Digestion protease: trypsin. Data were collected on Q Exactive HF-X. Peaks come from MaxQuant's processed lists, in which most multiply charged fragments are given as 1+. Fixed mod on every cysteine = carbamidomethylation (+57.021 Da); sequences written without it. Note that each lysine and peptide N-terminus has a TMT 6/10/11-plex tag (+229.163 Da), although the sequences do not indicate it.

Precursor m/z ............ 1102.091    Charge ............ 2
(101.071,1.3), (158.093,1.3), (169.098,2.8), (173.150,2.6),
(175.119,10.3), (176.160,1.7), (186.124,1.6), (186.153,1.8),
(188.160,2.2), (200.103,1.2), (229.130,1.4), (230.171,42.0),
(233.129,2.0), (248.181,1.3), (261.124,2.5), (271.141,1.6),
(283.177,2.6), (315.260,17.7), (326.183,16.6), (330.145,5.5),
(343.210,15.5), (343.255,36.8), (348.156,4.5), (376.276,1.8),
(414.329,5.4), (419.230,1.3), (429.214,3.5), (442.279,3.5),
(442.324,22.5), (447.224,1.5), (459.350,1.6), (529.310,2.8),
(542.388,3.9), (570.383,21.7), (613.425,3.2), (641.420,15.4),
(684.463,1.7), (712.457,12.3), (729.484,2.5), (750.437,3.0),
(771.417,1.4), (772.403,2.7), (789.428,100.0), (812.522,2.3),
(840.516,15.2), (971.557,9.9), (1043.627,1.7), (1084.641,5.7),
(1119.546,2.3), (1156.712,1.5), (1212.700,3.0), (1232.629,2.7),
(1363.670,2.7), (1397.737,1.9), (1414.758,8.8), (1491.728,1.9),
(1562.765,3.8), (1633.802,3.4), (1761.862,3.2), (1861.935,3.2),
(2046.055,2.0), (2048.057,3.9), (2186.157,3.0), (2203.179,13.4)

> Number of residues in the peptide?
A total of 18 residues.

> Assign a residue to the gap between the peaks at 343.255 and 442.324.
For a gap of 99.069, the match is valine (V), with residue mass 99.068.

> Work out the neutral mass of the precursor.
2202.167 Da, from (m/z − 1.00728) × 2.

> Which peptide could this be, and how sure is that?
LVQAAQMLQSDPYSVPAR (99%)

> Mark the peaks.
y7	789.428
cleaved tag	230.171
b1	343.255
b2	442.324
b3	570.383
a1	315.260
y3-NH3	326.183
y3	343.210
b4	641.420
b6	840.516
precursor	2203.179
b5	712.457
y1	175.119
b7	971.557
b11	1414.758
b8	1084.641
internal-PYS-H2O	330.145
a2	414.329
internal-PYS	348.156
a3	542.388
y14	1562.765
y4	442.279
y15	1633.802
y16	1761.862
a4	613.425
b9	1212.700
internal-PA	169.098
y5	529.310
y7-NH3	772.403
y12	1363.670
y11	1232.629
internal-PY	261.124
y10	1119.546
a6	812.522
internal-PY-CO	233.129
y13	1491.728
b11-NH3	1397.737
a5	684.463
internal-QAA	271.141
internal-PYSV	447.224
y2-NH3	229.130
y7-H2O	771.417
Imm-Q	101.071
y1-NH3	158.093
internal-QA	200.103

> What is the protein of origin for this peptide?
Vinculin (VCL, P18206), residues 88 to 105.